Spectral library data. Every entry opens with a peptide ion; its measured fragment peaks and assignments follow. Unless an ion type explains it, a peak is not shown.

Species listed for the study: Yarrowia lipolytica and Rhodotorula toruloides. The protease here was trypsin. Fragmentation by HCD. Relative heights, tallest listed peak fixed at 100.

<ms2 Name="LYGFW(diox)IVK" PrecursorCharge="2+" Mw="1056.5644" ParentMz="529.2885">
<Mz>120.08 130.09 136.08 147.11 246.18 249.16 277.15 334.18 359.26 423.17 472.75 536.25 560.30 577.33 671.31 699.31 724.40 781.42 944.48</Mz>
<int>1.8 1.1 32.6 2.8 2.3 54.9 10.9 1.6 1.1 10.5 6.2 6.1 1.4 2.6 1.2 1.5 4.1 100.0 35.3</int>
<assignment>"imm. F" "y1-NH3+" "imm. Y" "y1+" "y2+" "a2+" "b2+" "b3+" "y3+" "int(GFW(diox))" "y7++" "int(GFW(diox)I)" "y4-NH3+" "y4+" "a5+" "b5+" "y5+" "y6+" "y7+"</assignment>
</ms2>
Est. probability: 90%